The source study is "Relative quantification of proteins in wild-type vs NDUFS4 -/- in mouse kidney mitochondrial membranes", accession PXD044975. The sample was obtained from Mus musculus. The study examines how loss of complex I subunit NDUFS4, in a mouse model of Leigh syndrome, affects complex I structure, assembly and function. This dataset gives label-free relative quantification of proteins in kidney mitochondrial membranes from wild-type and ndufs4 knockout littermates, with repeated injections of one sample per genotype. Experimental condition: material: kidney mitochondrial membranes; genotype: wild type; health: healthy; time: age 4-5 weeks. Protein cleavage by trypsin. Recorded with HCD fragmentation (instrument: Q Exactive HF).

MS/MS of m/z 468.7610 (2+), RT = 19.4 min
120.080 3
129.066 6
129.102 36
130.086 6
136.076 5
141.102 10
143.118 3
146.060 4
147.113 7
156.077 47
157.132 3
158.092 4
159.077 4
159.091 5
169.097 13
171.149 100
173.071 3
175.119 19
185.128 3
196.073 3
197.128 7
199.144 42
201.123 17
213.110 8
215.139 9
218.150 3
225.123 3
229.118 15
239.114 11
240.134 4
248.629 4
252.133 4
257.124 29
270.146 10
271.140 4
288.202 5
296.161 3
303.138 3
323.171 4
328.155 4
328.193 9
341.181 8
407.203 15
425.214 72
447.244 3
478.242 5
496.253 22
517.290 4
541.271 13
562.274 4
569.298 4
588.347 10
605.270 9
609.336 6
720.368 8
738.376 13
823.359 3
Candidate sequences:
  VVEIAPATH: 99%
Modified residues: none | Formula: C42H69N11O13 | Precursor mass error: -0.2 ppm | Backbone bonds with an ion: 6 of 8 | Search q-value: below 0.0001 | Measured neutral mass: 935.507 Da
Peak identities: 141.102 -> int(AP-CO), 156.077 -> y1+, 157.132 -> int(IA-CO), 169.097 -> int(AP), 171.149 -> a2+, 185.128 -> int(IA), 199.144 -> b2+, 201.123 -> int(VE-CO), 213.110 -> y4++, 229.118 -> int(VE), 239.114 -> y2-H2O+, 240.134 -> int(APA), 248.629 -> y5++, 252.133 -> int(PAT-H2O), 257.124 -> y2+, 270.146 -> int(PAT), 341.181 -> int(APAT), 407.203 -> y4-H2O+, 425.214 -> y4+, 478.242 -> y5-H2O+, 496.253 -> y5+, 609.336 -> y6+, 720.368 -> y7-H2O+, 738.376 -> y7+